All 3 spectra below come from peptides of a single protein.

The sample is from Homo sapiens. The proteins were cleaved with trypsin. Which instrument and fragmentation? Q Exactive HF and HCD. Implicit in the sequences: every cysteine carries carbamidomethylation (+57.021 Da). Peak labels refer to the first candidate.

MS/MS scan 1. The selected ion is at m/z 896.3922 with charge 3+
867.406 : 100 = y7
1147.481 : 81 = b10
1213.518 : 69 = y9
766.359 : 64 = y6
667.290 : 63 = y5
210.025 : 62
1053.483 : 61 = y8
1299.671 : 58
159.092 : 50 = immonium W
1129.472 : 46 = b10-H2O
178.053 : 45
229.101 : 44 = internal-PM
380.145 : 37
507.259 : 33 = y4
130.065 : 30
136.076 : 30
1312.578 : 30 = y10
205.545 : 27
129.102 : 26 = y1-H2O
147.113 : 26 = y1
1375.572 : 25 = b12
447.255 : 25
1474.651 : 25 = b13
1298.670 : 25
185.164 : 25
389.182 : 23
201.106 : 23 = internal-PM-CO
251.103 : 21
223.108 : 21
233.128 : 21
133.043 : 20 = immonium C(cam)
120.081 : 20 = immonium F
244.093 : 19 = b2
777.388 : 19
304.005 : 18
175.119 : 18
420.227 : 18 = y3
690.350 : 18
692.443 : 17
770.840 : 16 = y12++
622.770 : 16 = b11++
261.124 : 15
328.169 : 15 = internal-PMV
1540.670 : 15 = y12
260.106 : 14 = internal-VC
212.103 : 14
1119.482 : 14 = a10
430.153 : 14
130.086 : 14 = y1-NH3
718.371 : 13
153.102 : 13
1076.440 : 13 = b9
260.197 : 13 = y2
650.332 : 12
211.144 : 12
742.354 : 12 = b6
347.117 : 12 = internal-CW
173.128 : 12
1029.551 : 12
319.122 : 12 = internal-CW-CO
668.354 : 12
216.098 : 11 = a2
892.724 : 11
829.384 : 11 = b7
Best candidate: NETLFHSCSAPMVCWTVCSCLK
Posterior probability: 99%

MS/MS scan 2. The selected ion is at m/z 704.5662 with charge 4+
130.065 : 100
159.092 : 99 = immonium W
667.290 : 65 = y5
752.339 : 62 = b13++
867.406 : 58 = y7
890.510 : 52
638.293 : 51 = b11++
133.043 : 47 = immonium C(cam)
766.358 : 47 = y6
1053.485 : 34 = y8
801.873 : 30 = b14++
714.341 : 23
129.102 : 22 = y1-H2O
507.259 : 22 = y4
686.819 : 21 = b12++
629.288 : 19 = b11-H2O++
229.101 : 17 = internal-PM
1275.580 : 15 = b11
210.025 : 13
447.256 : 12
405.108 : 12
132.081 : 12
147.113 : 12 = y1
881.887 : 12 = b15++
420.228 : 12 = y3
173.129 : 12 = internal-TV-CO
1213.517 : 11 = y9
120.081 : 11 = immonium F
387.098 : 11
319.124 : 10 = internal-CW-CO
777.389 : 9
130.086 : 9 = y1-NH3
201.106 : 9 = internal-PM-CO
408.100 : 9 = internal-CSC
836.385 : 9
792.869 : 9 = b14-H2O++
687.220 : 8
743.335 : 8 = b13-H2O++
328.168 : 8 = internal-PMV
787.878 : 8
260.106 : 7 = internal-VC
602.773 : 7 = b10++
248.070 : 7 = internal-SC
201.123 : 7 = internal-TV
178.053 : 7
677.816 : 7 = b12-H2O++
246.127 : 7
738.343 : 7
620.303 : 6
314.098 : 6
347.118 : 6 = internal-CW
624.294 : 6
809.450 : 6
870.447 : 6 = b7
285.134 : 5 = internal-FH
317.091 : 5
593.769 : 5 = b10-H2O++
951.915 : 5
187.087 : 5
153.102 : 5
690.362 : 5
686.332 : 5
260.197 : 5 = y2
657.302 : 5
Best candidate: KNETLFHSCSAPMVCWTVCSCLK
Posterior probability: 99%

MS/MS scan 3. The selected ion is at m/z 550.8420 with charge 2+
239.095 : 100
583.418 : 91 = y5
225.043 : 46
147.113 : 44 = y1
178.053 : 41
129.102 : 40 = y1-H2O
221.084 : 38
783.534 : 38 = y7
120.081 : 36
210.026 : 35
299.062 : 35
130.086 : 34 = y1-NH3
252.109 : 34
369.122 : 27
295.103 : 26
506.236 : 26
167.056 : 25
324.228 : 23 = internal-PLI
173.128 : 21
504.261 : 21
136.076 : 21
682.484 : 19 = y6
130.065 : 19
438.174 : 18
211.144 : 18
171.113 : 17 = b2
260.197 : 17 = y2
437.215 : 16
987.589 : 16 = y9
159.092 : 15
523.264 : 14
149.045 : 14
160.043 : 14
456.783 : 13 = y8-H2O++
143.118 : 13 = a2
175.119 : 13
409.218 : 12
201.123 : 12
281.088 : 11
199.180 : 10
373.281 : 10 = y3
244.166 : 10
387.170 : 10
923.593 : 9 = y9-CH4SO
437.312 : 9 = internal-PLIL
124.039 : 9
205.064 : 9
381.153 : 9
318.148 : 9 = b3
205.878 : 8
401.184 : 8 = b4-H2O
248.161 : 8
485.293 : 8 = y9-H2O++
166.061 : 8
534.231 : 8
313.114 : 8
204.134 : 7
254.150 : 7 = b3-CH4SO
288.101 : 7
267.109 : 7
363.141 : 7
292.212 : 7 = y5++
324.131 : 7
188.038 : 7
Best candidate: LGM(ox)TVPLILK
Posterior probability: 99%

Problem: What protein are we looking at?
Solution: NACHT, LRR and PYD domains-containing protein 13 (NLRP13, Q86W25).

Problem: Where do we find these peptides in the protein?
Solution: KNETLFHSCSAPMVCWTVCSCLK (414-436), NETLFHSCSAPMVCWTVCSCLK (415-436), LGMTVPLILK (794-803).

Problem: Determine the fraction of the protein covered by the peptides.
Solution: They cover 3% of the protein, 33 of its 1043 residues.